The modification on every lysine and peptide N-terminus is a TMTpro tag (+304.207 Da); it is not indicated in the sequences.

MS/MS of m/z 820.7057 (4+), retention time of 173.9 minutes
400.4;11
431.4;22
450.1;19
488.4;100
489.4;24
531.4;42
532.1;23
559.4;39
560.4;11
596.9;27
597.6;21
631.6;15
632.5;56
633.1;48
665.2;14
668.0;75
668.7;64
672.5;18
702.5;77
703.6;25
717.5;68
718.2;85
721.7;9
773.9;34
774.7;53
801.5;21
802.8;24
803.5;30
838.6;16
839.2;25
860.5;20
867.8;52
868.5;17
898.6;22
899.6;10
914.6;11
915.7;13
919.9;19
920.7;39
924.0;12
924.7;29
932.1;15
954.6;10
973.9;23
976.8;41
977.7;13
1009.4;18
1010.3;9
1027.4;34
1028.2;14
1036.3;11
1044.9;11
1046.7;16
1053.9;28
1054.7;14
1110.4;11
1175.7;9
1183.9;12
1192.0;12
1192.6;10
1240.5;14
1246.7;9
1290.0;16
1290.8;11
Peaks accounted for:
y4: 431.4
y5 +G: 488.4
y6 +A: 559.4
y7 +L: 672.5
y8 +E: 801.5
y9 +L: 914.6
y13^2: 665.2
y14^2 +L: 721.7
y16^2 +EY: 867.8
y17^2 +L: 924.0
y18^2 +V: 973.9
y19^2 +A: 1009.4
y20^2 +A: 1044.9
y21^2 +M: 1110.4
y22^2 +Y: 1192.0
y24^2 +PV: 1290.0
b4: 631.6
b5 +A: 702.5
b7 +PV: 898.6
b9 +YM: 1192.6
b14^2: 838.6
b15^2 +Y: 919.9
b16^2 +L: 976.8
b20^2: 1183.9
b21^2 +L: 1240.5
b18-H2O^2: 1053.9
b17^2 or y10: 1027.4
y5 iso1: 489.4
y6 iso1: 560.4
b5 iso1: 703.6
b7 iso1: 899.6
Candidate: IGVGAPVYMAAVLEYLTAEILELAGNAAR (confidence 0.99)
Formula: C143[13C]7H244N34[15N]2O43S
Bond coverage: 18 of 28
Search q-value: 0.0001
Protein: Core histone macro-H2A.1 (MACROH2A1, O75367)
Position in protein: 41-69
Measured neutral mass: 3278.794 Da

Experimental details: Species of origin: Homo sapiens. Sample details: strain: HEK293T; material: cultured cells; extract: AHA-labelled newly synthesized proteins, streptavidin enrichment. Protease for the digest: trypsin. Fragment spectra were generated by CID and measured on Orbitrap Fusion Lumos. Fragment m/z values are accurate only to about 0.5.